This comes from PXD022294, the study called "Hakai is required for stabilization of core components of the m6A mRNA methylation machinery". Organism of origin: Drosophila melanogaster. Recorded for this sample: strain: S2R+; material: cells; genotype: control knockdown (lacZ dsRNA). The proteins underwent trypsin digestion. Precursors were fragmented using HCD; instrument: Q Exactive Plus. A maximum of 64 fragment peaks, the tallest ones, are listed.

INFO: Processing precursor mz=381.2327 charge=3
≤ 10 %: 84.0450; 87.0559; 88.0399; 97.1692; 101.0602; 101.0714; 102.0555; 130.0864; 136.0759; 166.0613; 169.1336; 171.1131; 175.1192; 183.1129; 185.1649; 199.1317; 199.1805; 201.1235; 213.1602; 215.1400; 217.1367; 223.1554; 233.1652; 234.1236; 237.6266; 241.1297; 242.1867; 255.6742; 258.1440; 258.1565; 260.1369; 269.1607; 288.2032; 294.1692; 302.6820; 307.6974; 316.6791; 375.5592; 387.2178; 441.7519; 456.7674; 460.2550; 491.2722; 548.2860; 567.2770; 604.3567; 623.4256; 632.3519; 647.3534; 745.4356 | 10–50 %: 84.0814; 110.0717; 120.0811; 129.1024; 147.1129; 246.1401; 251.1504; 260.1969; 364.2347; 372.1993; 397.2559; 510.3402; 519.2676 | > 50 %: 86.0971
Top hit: TRNFLLHIK (99%)
Mods: none
Precursor error: -0.4 ppm
Explained intensity: 78%
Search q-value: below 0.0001
Source protein: Dual E2 ubiquitin-conjugating enzyme/E3 ubiquitin-protein ligase BIRC6 (Bruce, A0A0B4KG50)
Protein's organism: Drosophila melanogaster
What each peak is:
mz,ion
84.0814,imm. K-NH3
86.0971,imm. L/I
87.0559,imm. N
110.0717,imm. H
120.0811,imm. F
129.1024,y1-H2O
130.0864,y1-NH3
147.1129,y1
199.1317,y3++
223.1554,int LH-CO
241.1297,b2-NH3
242.1867,y2-H2O
251.1504,int LH
255.6742,y4++
258.1565,b2
260.1369,b4++
260.1969,y2
316.6791,b5++
364.2347,int LLH
372.1993,b3
375.5592,precursor-NH3+++
397.2559,y3
441.7519,b7++
491.2722,a4
510.3402,y4
519.2676,b4
604.3567,a5
623.4256,y5
632.3519,b5
745.4356,b6